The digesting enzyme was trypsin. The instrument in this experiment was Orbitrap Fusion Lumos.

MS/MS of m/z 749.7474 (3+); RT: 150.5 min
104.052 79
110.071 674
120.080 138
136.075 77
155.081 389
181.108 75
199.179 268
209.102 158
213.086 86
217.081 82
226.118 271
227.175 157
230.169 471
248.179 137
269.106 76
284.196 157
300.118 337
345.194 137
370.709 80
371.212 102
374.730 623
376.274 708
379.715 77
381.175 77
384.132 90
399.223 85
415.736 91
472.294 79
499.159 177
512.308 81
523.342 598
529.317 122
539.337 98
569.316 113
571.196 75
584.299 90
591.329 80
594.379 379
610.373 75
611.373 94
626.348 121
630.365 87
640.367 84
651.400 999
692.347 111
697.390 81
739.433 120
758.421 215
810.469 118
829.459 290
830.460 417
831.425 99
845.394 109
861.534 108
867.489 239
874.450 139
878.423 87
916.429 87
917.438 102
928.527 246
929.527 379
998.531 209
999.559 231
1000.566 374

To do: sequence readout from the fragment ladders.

The precursor, m/z 749.7474 with charge state 3+, has neutral mass 2246.220 Da.

y series from the C-terminal end, starting value H2O + H+ (19.018):
y1 376.274: +357.256 = K(+229.16)
y2 523.342: +147.068 = F
y3 594.379: +71.037 = A
y4 651.400: +57.021 = G
y6 861.534: +210.134 = a gap that may be L/I + P (this step gives no order)
The gap from the last y ion to the whole peptide (MH+) is 1385.69, which corresponds to an unassigned stretch

Starting from a proton (1.007), the b series reads from the N-terminus:
b2 227.175: +226.168 = possibly L/I + L/I
b3 284.196: +57.021 = G
b5 512.308: +228.112 = a gap that may be D + L/I, or E + V, or M + P (this step gives no order)
b6 640.367: +128.059 = Q
b7 739.433: +99.066 = V
b8 810.469: +71.036 = A
b9 867.489: +57.020 = G
b10 998.531: +131.042 = M

Across the two ladders, b 998.531 to the complement of y 861.534: 388.17 = an unassigned stretch

The steps fix [226.168 Da]G[228.112 Da]QVAGM[388.17 Da][210.134 Da]GAFK(+229.16), where a mass stands for residues that they leave open.

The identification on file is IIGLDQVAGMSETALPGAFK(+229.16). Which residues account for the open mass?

226.168: II, 226.168 by calculation
228.112: LD, 228.111 by calculation
388.17: SETA, 388.159 by calculation
210.134: LP, 210.137 by calculation
The whole peptide comes to 2246.218 Da, against 2246.220 measured.

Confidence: 99%
Marked peaks:
ion	m/z
y1	376.274
y2	523.342
y3	594.379
y4	651.400
y5^2	374.730
y6	861.534
b2	227.175
b3	284.196
b5	512.308
b6	640.367
b7	739.433
b8	810.469
b9	867.489
b10	998.531
a2	199.179
PGA internal	226.118
IGLD internal	399.223
imm M	104.052
imm F	120.080
intact tag	230.169